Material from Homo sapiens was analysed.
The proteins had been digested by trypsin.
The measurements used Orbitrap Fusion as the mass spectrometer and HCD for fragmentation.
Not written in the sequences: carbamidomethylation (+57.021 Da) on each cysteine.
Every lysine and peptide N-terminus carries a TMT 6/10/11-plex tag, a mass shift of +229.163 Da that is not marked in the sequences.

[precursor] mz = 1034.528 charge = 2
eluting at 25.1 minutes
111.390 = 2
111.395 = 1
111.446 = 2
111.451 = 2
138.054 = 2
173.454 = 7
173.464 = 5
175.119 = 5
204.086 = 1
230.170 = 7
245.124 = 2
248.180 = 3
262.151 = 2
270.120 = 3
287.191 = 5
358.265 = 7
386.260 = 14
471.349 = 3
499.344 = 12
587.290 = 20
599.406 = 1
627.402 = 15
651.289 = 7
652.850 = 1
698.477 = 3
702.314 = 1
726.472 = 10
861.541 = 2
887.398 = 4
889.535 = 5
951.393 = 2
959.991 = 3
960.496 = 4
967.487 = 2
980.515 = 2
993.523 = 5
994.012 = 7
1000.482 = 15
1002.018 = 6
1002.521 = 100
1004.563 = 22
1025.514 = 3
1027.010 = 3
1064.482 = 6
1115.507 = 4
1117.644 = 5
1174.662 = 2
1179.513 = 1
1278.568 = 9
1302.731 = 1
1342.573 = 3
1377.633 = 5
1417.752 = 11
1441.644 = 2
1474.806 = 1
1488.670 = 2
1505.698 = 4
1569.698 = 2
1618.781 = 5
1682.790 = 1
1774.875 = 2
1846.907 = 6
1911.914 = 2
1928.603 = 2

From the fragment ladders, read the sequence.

A neutral mass of 2067.041 Da follows from the precursor at m/z 1034.528 with charge 2+.

Start at 19.018 (water plus a proton) and follow the y series from the C-terminus:
y1 175.119: +156.101 = R
y2 262.151: +87.032 = S
y? 651.289: +389.138 = a gap of unknown composition
y? 951.393: +300.104 = a gap that may be H + Y, or N + W (this step gives no order)
y? 1064.482: +113.089 = L/I
y? 1179.513: +115.031 = D
y? 1342.573: +163.060 = Y
y? 1441.644: +99.071 = V
y? 1569.698: +128.054 = Q
y? 1682.790: +113.092 = L/I
The gap from the last y ion to the whole peptide (MH+) is 385.26, which corresponds to a gap that may be R, or G + V, after taking off the terminal +229.16 (this step gives no order)

b series | from N-terminus | start H+ (1.007):
b1 287.191: +286.184 = G with the terminal +229.16
b2 386.260: +99.069 = V
b3 499.344: +113.084 = L/I
b4 627.402: +128.058 = Q
b5 726.472: +99.070 = V
b6 889.535: +163.063 = Y
b7 1004.563: +115.028 = D
b8 1117.644: +113.081 = L/I
b9 1174.662: +57.018 = G
b10 1302.731: +128.069 = Q
b11 1417.752: +115.021 = D

These singly charged ions give only part of the sequence: GVLQVYDLGQD<389.138>SR. Any L could be I.

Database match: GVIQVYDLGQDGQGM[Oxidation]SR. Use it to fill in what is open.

Gap 389.138 -> GQGM[Oxidation] (389.137)
The whole peptide comes to 2067.026 Da, against 2067.041 measured.

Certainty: good
Annotated peaks: 1002.521 -> precursor-CH4SO(2+); 1004.563 -> b_7; 587.290 -> y_6-CH4SO; 627.402 -> b_4; 1000.482 -> y_10-CH4SO; 386.260 -> b_2; 499.344 -> b_3; 1417.752 -> b_11; 726.472 -> b_5; 1278.568 -> y_12-CH4SO; 651.289 -> y_6; 230.170 -> whole tag; 358.265 -> a_2; 1064.482 -> y_10; 1377.633 -> y_13-CH4SO; 1618.781 -> y_15-CH4SO; 1117.644 -> b_8; 287.191 -> b_1; 175.119 -> y_1; 889.535 -> b_6; 1505.698 -> y_14-CH4SO; 887.398 -> y_9-CH4SO; 1115.507 -> y_11-CH4SO; 1025.514 -> precursor-H2O(2+); 698.477 -> a_5; 471.349 -> a_3; 1342.573 -> y_12; 262.151 -> y_2; 245.124 -> y_2-NH3; 951.393 -> y_9; 861.541 -> a_6; 1174.662 -> b_9; 1569.698 -> y_14; 1441.644 -> y_13; 702.314 -> y_7-CH4SO; 1302.731 -> b_10; 1179.513 -> y_11; 1682.790 -> y_15; 599.406 -> a_4